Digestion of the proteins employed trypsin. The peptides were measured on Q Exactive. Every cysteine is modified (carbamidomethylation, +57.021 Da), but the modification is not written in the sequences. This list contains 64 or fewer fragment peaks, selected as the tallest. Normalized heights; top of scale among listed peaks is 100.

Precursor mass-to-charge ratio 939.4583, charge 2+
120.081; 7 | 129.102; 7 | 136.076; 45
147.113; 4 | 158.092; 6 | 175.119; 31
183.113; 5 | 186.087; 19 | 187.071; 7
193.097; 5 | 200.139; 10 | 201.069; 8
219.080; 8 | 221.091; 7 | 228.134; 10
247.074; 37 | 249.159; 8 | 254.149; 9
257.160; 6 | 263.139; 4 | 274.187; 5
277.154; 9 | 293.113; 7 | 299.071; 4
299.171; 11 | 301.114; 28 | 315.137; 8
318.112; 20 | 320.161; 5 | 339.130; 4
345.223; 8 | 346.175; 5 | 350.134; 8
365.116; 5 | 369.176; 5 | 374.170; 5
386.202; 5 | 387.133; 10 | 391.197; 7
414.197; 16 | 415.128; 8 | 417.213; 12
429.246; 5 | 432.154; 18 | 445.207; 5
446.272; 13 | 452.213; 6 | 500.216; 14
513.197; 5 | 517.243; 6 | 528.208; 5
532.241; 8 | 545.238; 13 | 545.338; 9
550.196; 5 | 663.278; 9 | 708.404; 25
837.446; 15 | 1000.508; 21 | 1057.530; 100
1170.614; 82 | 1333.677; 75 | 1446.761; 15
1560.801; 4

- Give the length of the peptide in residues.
  It has 16 residues.

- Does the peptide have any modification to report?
  The answer is no.

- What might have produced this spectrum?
  MDANLYLGYEYVTAVR (prob. 99%)

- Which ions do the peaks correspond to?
  m/z 136.08: imm Y
m/z 158.09: y1-NH3+
m/z 175.12: y1+
m/z 186.09: AN internal
m/z 187.07: DA internal
m/z 193.10: GY-CO internal
m/z 200.14: NL-CO internal
m/z 219.08: a2+
m/z 221.09: GY internal
m/z 228.13: NL internal
m/z 247.07: b2+
m/z 249.16: LY-CO internal
m/z 257.16: y2-NH3+
m/z 263.14: YV internal
m/z 274.19: y2+
m/z 277.15: LY internal
m/z 293.11: YE internal
m/z 299.17: ANL internal
m/z 301.11: DAN internal
m/z 318.11: b3+
m/z 345.22: y3+
m/z 350.13: GYE internal
m/z 391.20: NLY internal
m/z 414.20: DANL internal
m/z 415.13: b4-NH3+
m/z 429.25: y4-NH3+
m/z 432.15: b4+
m/z 446.27: y4+
m/z 513.20: GYEY internal
m/z 517.24: a5+
m/z 528.21: b5-NH3+
m/z 545.24: b5+
m/z 545.34: y5+
m/z 708.40: y6+
m/z 837.45: y7+
m/z 1000.51: y8+
m/z 1057.53: y9+
m/z 1170.61: y10+
m/z 1333.68: y11+
m/z 1446.76: y12+
m/z 1560.80: y13+

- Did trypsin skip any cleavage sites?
  No.

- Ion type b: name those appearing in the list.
  b2, b3, b4 and b5.